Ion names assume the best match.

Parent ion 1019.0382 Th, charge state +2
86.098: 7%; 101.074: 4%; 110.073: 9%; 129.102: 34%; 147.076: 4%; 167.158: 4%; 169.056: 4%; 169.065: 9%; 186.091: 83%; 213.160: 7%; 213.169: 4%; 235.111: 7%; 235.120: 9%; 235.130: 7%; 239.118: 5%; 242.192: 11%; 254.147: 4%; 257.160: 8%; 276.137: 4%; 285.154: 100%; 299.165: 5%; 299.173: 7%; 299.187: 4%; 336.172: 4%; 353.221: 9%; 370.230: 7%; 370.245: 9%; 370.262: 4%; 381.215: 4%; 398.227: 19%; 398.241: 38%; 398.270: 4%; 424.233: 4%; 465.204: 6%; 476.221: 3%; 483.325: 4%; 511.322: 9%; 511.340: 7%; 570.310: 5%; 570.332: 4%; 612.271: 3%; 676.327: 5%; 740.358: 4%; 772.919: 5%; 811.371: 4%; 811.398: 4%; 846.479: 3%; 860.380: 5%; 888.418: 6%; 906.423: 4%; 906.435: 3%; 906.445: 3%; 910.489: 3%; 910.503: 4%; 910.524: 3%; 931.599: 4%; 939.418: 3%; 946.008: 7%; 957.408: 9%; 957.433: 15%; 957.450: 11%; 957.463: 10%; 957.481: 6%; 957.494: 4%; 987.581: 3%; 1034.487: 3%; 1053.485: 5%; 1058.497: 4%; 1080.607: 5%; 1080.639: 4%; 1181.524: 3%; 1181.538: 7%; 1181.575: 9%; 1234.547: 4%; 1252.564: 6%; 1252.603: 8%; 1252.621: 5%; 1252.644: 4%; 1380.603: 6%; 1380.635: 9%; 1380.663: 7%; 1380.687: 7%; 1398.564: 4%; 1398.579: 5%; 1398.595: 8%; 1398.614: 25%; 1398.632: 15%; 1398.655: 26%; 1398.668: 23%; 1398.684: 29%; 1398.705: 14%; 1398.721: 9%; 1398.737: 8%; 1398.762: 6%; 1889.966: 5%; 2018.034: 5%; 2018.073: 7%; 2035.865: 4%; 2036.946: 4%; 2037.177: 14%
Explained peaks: 147.08: y1, 860.38: y7, 957.45: y8, 1058.50: y9, 1398.67: y13, 186.09: b2, 285.15: b3, 398.24: b4, 511.32: b5, 1080.64: b11, 772.92: b15²⁺, 910.49: b17²⁺, 946.01: b18²⁺, 476.22: y4-NH3, 939.42: y8-H2O, 1380.66: y13-H2O, 381.22: b4-NH3, 1398.76: b14-NH3, 257.16: a3, 370.25: a4, 86.10: imm(L/I), 110.07: imm(H)
Leading candidate: GQVIIKPGSVTPHTEFQAQ (0.99)
PTMs: none | Error: -3.6 ppm | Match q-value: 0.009 | Species: Streptomyces globisporus

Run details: The sample material stems from Streptomyces globisporus. Recorded for this sample: material: mycelium; setting: rhizosphere isolate of wild medicinal plants; medium: ISP-4 broth; time: 3 days growth; extract: intracellular proteins, tryptic digest. Protein cleavage by trypsin. The instrument used was TripleTOF 5600.